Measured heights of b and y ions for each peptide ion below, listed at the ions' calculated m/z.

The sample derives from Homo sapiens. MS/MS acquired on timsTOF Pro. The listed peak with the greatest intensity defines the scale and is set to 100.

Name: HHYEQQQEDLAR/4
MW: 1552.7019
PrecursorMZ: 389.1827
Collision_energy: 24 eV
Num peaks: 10
246.156 60 y2
275.125 61 b2
359.240 51 y3
412.178 6 b6^2
438.188 22 b3
474.267 100 y4
567.231 49 b4
603.310 52 y5
695.290 54 b5
823.348 40 b6

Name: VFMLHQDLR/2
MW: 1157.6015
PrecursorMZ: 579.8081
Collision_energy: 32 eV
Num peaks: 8
288.203 100 y2
378.185 46 b3
403.230 46 y3
531.289 44 y4
668.347 54 y5
781.432 68 y6
871.413 41 b7
912.472 30 y7

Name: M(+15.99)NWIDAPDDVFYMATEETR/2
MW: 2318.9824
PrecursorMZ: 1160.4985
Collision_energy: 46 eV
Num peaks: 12
262.086 85 b2
448.165 59 b3
534.252 59 y4
561.249 100 b4
635.299 41 y5
676.276 63 b5
706.337 45 y6
747.313 67 b6
959.393 28 b8
1000.440 8 y8
1147.509 46 y9
1173.488 48 b10

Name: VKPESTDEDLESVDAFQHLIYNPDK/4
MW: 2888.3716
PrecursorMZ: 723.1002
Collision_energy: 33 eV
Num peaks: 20
359.193 36 y3
473.235 32 y4
501.225 89 b9^2
557.767 36 b10^2
636.299 27 y5
637.830 37 y10^2
673.349 50 y11^2
730.862 42 y12^2
749.383 56 y6
757.373 20 b7
780.396 67 y13^2
823.912 100 y14^2
862.467 50 y7
886.415 34 b8
888.434 40 y15^2
999.526 32 y8
1001.442 34 b9
1114.526 65 b10
1127.584 6 y9
1243.569 22 b11

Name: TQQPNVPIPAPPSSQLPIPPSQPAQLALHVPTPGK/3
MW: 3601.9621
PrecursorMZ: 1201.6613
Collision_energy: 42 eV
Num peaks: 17
230.114 86 b2
358.172 59 b3
499.287 47 y5
569.268 79 b5
598.356 72 y6
664.888 80 y13^2
668.336 89 b6
869.486 100 y17^2
878.473 82 b8
974.554 88 y19^2
1032.620 25 y10
1046.563 47 b10
1279.210 98 y25^2
1327.700 56 b13
1414.733 9 b14
1468.324 11 y29^2
1517.858 57 y30^2

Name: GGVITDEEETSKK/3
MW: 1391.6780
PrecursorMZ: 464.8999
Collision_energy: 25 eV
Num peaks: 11
214.119 87 b3
362.240 100 y3
463.287 18 y4
483.225 85 y8^2
533.749 55 y9^2
590.291 20 y10^2
592.330 33 y5
721.373 33 y6
850.415 61 y7
965.442 32 y8
1066.490 57 y9

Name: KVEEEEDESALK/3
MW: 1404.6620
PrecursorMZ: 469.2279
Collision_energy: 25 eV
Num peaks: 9
331.234 100 y3
418.266 71 y4
486.256 61 b4
547.309 59 y5
615.298 93 b5
662.336 75 y6
859.368 59 b7
920.421 36 y8
988.411 32 b8

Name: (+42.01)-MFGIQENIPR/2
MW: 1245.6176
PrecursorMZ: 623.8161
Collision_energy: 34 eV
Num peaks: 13
272.172 68 y2
321.127 33 b2
378.148 31 b3
385.256 19 y3
491.232 20 b4
499.299 27 y4
628.341 100 y5
748.333 43 b6
756.400 66 y6
869.484 11 y7
926.505 23 y8
975.460 7 b8
1073.574 18 y9

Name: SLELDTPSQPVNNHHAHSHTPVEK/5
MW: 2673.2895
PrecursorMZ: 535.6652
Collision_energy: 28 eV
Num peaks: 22
276.155 53 y2
330.166 78 b3
375.224 49 y3
443.250 42 b4
472.277 48 y4
503.259 76 y9^2
558.277 54 b5
573.324 35 y5
640.318 52 y11^2
659.325 54 b6
697.340 74 y12^2
710.383 42 y6
754.361 64 y13^2
797.415 29 y7
803.895 72 y14^2
843.409 36 b8
852.422 51 y15^2
934.474 35 y8
959.967 100 y17^2
971.468 45 b9
1005.511 35 y9
1142.570 24 y10

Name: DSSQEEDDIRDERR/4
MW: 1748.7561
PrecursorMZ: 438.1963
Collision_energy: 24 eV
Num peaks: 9
230.635 100 y3^2
290.098 48 b3
422.741 62 y6^2
460.263 69 y3
480.254 100 y7^2
537.768 59 y8^2
602.289 43 y9^2
666.811 60 y10^2
791.269 39 b7

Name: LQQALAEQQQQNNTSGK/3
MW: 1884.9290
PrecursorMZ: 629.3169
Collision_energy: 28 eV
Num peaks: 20
291.166 60 y3
370.208 75 b3
392.214 7 y4
438.712 100 y8^2
441.246 36 b4
506.257 83 y5
554.330 60 b5
566.771 88 y10^2
620.300 72 y6
625.367 95 b6
631.292 70 y11^2
748.358 61 y7
754.409 61 b7
822.900 31 y15^2
876.417 29 y8
882.468 43 b8
1004.476 48 y9
1010.527 15 b9
1138.585 48 b10
1261.577 22 y11

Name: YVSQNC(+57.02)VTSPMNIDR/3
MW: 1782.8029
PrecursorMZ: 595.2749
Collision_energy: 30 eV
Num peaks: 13
263.139 36 b2
373.187 100 y6^2
517.273 54 y4
648.313 41 y5
717.827 66 y12^2
745.366 74 y6
752.303 16 b6
761.343 23 y13^2
832.398 44 y7
851.372 41 b7
933.446 33 y8
1032.514 7 y9
1192.545 38 y10

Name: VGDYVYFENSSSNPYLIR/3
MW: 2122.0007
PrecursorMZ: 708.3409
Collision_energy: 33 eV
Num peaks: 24
272.124 41 b3
288.203 37 y2
331.205 15 y5^2
388.227 20 y6^2
401.287 23 y3
435.187 30 b4
475.259 21 y8^2
534.256 27 b5
564.350 22 y4
575.796 22 y10^2
640.318 21 y11^2
661.403 100 y5
697.319 27 b6
775.446 23 y6
795.383 6 y13^2
844.388 16 b7
844.918 17 y14^2
862.478 17 y7
949.510 7 y8
973.430 11 b8
1036.542 12 y9
1087.473 8 b9
1150.585 9 y10
1279.628 8 y11